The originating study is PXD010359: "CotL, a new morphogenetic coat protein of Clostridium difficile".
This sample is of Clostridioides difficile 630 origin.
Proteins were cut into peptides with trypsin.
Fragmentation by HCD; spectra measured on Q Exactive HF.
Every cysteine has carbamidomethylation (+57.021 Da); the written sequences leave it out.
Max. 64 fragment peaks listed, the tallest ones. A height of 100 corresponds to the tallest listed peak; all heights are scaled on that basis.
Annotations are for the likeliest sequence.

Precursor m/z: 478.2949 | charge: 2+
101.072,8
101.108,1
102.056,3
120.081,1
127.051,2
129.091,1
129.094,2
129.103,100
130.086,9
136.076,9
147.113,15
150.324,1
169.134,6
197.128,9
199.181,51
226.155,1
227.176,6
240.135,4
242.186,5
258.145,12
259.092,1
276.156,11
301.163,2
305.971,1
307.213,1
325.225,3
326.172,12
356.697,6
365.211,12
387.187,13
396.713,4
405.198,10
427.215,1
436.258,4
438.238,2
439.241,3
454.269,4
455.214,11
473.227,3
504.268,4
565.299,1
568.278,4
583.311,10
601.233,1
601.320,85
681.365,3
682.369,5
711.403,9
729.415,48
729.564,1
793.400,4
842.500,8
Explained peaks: 147.11 (y1 +K); 276.16 (y2 +E); 405.20 (y3 +E); 504.27 (y4 +V); 601.32 (y5 +P); 301.16 (y5++); 729.42 (y6 +K); 365.21 (y6++); 842.50 (y7 +I); 227.18 (b2 +LI); 129.10 (y1-H2O); 130.09 (y1-NH3); 258.15 (y2-H2O); 387.19 (y3-H2O); 583.31 (y5-H2O); 711.40 (y6-H2O); 356.70 (y6-NH3++); 199.18 (a2); 169.13 (int(PV-CO)); 197.13 (int(PV)); 226.16 (int(KP)); 242.19 (int(IK)); 259.09 (int(EE)); 325.23 (int(KPV)); 326.17 (int(PVE)); 454.27 (int(KPVE)); 455.21 (int(PVEE)); 101.11 (Imm-K); 102.06 (Imm-E)
Proposed peptide: LIKPVEEK
Confidence: 0.99
Could also be: -
Calculated mass: 954.5750 Da; Mass error: +0.3 ppm; Matched intensity: 88%; Cleavages seen: 7 of 7; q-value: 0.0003; Protein match: Putative competence-damage inducible protein (cinA, Q18BS8); Position in protein: 233-240; Protein's organism: Clostridioides difficile; Residues whose order the peaks leave open: none